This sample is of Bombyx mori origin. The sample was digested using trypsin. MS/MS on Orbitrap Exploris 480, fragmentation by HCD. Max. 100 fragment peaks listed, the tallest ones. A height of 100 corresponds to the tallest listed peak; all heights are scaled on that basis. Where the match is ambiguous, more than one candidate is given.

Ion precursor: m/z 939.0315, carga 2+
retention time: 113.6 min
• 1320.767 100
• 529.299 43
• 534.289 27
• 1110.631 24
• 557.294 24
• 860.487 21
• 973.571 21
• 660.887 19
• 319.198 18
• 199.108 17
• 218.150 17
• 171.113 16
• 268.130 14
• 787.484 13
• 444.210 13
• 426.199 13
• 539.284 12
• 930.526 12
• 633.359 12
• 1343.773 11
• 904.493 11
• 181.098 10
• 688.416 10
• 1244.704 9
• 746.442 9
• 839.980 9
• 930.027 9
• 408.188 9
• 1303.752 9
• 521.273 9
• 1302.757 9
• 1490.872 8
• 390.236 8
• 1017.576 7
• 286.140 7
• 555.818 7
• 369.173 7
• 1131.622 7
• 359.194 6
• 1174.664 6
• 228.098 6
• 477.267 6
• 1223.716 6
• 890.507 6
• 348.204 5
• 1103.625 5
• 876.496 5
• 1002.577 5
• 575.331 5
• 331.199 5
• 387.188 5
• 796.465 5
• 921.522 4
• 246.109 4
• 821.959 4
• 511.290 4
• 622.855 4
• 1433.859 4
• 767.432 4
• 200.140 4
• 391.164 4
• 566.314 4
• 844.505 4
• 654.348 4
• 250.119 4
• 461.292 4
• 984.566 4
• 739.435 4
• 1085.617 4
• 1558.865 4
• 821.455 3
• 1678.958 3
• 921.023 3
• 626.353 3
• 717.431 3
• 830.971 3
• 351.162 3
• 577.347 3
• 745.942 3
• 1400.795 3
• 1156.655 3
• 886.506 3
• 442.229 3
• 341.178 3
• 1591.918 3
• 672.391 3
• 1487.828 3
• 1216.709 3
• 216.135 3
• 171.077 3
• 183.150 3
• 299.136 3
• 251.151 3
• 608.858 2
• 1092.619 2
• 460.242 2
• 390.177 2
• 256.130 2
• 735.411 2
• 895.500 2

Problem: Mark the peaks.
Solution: 218.150 = y2 +AK | 319.198 = y3 +T | 390.236 = y4 +A | 477.267 = y5 +S | 534.289 = y6 +G | 633.359 = y7 +V | 746.442 = y8 +L | 860.487 = y9 +N | 973.571 = y10 +L | 1110.631 = y11 +H | 555.818 = y11^2 | 1223.716 = y12 +L | 1320.767 = y13 +P | 660.887 = y13^2 | 1433.859 = y14 +L | 717.431 = y14^2 | 1490.872 = y15 +G | 745.942 = y15^2 | 1591.918 = y16 +T | 796.465 = y16^2 | 1678.958 = y17 +S | 839.980 = y17^2 | 890.507 = y18^2 +T | 199.108 = b2 +PT | 286.140 = b3 +S | 387.188 = b4 +T | 444.210 = b5 +G | 557.294 = b6 +L | 654.348 = b7 +P | 767.432 = b8 +L | 904.493 = b9 +H | 1017.576 = b10 +L | 1131.622 = b11 +N | 566.314 = b11^2 | 1244.704 = b12 +L | 622.855 = b12^2 | 1343.773 = b13 +V | 672.391 = b13^2 | 1400.795 = b14 +G | 1487.828 = b15 +S | 1558.865 = b16 +A | 200.140 = y2-H2O | 460.242 = y5-NH3 | 1092.619 = y11-H2O | 1302.757 = y13-H2O | 1303.752 = y13-NH3 | 830.971 = y17-H2O^2 | 181.098 = b2-H2O | 268.130 = b3-H2O | 426.199 = b5-H2O | 539.284 = b6-H2O | 735.411 = b15-H2O^2 | 821.455 = b17-H2O^2 | 171.113 = a2 | 359.194 = a4 | 529.299 = a6 | 626.353 = a7 | 739.435 = a8 | 876.496 = a9 | 1103.625 = a11 | 1216.709 = a12 | 930.027 = prec-H2O^2 | 930.526 = prec-NH3^2 | 228.098 = internal STG-H2O | 246.109 = internal STG | 251.151 = internal LH | 348.204 = internal PLH | 461.292 = internal LPLH | 575.331 = internal PLHLN | 688.416 = internal PLHLNL | 821.959 = b17-H2O^2 isotope

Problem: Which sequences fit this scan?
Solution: PTSTGLPLHLNLVGSATAK
Confidence: very high, 99%
Runners-up: -

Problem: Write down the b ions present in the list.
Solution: b2, b3, b4, b5, b6, b7, b8, b9, b10, b11, b12, b13, b14, b15 and b16.

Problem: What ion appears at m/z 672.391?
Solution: What appears at m/z 672.391 is b13^2, namely the first 13 residues (PTSTGLPLHLNLV), charge 2+.

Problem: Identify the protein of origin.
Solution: Apolipophorins (A0A8R2AHC4), residues 799 to 817 (shared; other genes: 2).

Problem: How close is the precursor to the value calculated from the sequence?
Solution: Compared with the calculated m/z (939.0282), the error amounts to +3.5 ppm.